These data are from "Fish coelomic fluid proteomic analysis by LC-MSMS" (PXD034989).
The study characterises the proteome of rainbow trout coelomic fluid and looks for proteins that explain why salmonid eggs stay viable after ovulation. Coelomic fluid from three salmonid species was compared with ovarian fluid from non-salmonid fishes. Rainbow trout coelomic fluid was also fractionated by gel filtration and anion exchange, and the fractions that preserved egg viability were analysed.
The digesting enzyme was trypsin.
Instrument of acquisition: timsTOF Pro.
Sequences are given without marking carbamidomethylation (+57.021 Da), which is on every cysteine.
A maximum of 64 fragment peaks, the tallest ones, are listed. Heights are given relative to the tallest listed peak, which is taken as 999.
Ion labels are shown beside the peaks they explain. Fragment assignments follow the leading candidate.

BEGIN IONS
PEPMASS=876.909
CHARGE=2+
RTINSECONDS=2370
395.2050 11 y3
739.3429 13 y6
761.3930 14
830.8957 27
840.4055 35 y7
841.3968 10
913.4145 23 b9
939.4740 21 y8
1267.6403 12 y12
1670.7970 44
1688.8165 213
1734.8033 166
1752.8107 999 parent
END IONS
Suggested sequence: HSNM(ox)TGGLVTACLYGR
Certainty: 90%
Modifications: oxidation on M4 | Elemental formula: C72H117N23O24S2 | Bond coverage: 5 of 15 | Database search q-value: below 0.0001 | Protein: Biotinidase (LOC116066871, A0A8C9ZR97) | Precursor neutral mass: 1751.803 Da | Order not shown by the fragments: H1-M4, T5-L8, A11-L13, Y14-R16